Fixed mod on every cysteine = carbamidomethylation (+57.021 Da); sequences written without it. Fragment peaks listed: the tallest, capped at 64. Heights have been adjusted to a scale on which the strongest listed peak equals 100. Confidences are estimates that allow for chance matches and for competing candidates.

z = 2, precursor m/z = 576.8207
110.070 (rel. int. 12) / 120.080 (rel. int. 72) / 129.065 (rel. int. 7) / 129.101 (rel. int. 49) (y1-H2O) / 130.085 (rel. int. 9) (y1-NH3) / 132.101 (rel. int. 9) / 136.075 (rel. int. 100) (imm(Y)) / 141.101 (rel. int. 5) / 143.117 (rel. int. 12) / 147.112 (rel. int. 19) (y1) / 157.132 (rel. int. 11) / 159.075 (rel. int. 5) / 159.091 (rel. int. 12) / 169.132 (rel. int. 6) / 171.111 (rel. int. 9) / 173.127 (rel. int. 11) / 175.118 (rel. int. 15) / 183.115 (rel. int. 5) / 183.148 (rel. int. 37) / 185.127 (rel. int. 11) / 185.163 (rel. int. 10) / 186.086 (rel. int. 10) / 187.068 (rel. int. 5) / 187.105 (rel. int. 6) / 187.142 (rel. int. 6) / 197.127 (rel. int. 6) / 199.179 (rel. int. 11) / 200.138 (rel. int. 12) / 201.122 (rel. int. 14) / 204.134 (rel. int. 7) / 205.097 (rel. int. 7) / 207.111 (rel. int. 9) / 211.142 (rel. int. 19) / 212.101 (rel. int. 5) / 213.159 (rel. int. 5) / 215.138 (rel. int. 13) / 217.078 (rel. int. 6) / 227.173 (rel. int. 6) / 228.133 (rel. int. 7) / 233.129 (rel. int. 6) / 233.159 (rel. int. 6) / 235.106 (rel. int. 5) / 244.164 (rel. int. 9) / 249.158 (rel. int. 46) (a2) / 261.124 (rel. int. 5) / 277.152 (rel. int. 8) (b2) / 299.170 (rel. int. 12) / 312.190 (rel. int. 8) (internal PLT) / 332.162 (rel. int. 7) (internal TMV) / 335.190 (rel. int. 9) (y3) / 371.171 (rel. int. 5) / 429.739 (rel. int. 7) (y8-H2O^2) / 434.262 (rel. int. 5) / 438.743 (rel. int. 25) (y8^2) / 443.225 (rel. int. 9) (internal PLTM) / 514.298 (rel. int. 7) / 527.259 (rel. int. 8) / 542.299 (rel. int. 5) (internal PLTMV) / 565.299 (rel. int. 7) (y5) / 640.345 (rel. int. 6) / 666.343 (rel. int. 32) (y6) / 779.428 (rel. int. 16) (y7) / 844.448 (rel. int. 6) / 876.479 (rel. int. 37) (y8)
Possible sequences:
  LYPLTMVTSK | 99%
Chemical formula: C53H89N11O15S; Mass error: +0.7 ppm; Cleavages seen: 6 of 9; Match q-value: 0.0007; Order taken from the database: L1-Y2, M6-V7, T8-S9

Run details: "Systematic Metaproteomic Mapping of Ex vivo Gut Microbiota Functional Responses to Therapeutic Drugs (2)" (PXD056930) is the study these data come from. Digestion was done with trypsin. Instrument: Orbitrap Exploris 480; fragmentation: HCD.